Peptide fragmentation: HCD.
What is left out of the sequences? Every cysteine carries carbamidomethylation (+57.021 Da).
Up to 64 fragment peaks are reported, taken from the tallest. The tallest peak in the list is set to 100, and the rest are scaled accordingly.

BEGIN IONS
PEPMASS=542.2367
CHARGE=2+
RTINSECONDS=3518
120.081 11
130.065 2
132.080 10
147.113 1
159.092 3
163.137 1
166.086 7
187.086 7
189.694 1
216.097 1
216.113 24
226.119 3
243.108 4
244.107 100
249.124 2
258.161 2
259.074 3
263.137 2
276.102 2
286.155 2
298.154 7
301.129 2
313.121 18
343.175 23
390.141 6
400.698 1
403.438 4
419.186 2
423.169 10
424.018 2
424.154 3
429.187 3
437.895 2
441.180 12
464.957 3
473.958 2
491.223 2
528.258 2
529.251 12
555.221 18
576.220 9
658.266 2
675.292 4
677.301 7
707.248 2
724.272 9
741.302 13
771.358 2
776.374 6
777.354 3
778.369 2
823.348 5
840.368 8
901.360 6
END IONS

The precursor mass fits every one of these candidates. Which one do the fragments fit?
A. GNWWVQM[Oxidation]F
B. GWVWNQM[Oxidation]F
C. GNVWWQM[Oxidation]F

B fits best. Matching b and y ions: 4 for A, 10 for B and 4 for C.

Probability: 99%
Matched peaks: 244.11 b2 | 216.11 a2 | 343.18 b3 | 313.12 y2 | 555.22 y4 | 741.30 y5 | 529.25 b4 | 441.18 y3 | 120.08 imm. F | 423.17 y3-H2O | 576.22 int(WNQM[Oxidation]) | 724.27 y5-NH3 | 840.37 y6 | 166.09 y1 | 677.30 y5-CH4SO | 390.14 int(NQM[Oxidation]) | 901.36 b7-NH3 | 776.37 y6-CH4SO | 823.35 y6-NH3 | 243.11 int(NQ) | 429.19 int(WNQ) | 424.15 y3-NH3 | 159.09 imm. W | 771.36 b6 | 286.16 int(WV) | 491.22 y4-CH4SO | 301.13 int(WN) | 249.12 y2-CH4SO | 528.26 int(VWNQ) | 258.16 int(WV-CO) | 276.10 int(QM[Oxidation])